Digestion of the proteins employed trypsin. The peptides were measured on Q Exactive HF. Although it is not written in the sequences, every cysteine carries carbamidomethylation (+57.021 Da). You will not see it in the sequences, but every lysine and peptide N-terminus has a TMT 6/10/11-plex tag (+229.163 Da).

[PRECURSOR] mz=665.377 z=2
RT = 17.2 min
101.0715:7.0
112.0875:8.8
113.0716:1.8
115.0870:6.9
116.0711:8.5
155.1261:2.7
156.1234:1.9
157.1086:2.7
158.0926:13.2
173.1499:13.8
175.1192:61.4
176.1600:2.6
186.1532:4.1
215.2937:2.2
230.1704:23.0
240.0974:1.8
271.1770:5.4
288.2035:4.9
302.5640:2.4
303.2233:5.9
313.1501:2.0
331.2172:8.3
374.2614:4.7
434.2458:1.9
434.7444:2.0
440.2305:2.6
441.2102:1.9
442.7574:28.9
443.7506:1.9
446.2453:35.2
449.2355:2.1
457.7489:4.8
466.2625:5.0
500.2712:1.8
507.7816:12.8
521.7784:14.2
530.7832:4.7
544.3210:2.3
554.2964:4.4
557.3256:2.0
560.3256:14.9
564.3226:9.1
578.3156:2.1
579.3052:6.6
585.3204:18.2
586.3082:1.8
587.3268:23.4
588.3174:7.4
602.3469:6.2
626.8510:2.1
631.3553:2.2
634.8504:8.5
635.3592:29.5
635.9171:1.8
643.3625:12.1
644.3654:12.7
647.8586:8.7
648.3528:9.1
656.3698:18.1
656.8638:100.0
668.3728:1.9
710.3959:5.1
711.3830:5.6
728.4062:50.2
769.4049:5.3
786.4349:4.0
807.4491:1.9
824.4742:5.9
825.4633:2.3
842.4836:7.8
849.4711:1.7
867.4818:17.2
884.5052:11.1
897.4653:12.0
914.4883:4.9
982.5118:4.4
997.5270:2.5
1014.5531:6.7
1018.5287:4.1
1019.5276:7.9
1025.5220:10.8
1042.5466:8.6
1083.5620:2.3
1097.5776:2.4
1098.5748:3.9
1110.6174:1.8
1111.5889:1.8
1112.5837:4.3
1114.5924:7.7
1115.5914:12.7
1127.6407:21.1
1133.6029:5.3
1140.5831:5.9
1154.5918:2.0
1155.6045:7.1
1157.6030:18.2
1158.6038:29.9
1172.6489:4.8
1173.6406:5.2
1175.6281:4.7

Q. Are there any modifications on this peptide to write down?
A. Nope.

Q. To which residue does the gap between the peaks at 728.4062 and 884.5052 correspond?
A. The two peaks differ by 156.0990; this matches arginine (R), residue mass 156.1011.

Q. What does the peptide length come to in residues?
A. Its length is 9 residues.

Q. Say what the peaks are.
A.
175.12 y1
288.20 y2
544.32 y4
631.36 y5
728.41 y6
884.51 y7
442.76 y7²⁺
500.27 y8²⁺
331.22 b1
446.25 b2
602.35 b3
786.43 b5
914.49 b6
457.75 b6²⁺
1042.55 b7
521.78 b7²⁺
578.32 b8²⁺
157.11 y1-H2O
158.09 y1-NH3
271.18 y2-NH3
710.40 y6-H2O
711.38 y6-NH3
867.48 y7-NH3
434.25 y7-NH3²⁺
982.51 y8-NH3
585.32 b3-NH3
769.40 b5-NH3
897.47 b6-NH3
449.24 b6-NH3²⁺
1025.52 b7-NH3
303.22 a1
1014.55 a7
656.37 precursor-H2O²⁺
656.86 precursor-NH3²⁺
313.15 internal-PSQ
441.21 internal-PSQQ
554.30 internal-PSQQL
101.07 immonium Q
112.09 immonium R-NH3
230.17 whole tag
434.74 y7-NH3²⁺+i

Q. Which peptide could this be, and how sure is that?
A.
1) TDRPSQQLR - high